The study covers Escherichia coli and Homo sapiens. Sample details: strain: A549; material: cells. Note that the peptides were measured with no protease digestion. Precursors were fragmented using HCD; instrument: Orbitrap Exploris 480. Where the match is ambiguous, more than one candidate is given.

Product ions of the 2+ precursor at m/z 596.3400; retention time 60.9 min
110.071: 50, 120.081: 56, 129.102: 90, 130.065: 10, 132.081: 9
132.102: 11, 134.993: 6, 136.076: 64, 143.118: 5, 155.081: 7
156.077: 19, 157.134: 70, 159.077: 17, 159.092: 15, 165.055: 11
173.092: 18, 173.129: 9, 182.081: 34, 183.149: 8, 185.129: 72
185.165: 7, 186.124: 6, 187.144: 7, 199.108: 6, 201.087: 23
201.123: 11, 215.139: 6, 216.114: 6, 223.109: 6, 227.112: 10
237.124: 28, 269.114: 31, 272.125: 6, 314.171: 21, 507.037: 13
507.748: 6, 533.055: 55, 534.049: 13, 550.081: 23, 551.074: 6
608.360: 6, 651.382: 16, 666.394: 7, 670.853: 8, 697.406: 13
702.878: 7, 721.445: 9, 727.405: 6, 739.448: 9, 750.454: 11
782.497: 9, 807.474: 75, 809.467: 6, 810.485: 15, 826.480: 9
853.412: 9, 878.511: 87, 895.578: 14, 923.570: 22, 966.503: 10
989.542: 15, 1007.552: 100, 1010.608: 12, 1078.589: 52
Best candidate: LAEAGVRLLSY
Assignment confidence: 0.99
Monoisotopic mass: 1190.6659 Da
Mass error: -0.4 ppm
Matched intensity: 57%
Backbone bonds with an ion: 10 of 10
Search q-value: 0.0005
Protein match: D-3-phosphoglycerate dehydrogenase (PHGDH, O43175)
Location: 485-495
Protein's organism: Homo sapiens
Order not fixed by the main ion series: none
Peak labels: {"136.076": "imm Y", "157.134": "a2", "173.092": "int. AE-CO", "173.129": "int. LS-CO", "182.081": "y1", "185.129": "b2", "201.087": "int. AE", "201.123": "int. LS", "269.114": "y2", "272.125": "int. AEA", "314.171": "b3", "651.382": "y5", "697.406": "b7", "750.454": "y6", "807.474": "y7", "810.485": "b8", "878.511": "y8", "895.578": "a9", "923.570": "b9", "989.542": "y9-H2O", "1007.552": "y9", "1010.608": "b10", "1078.589": "y10"}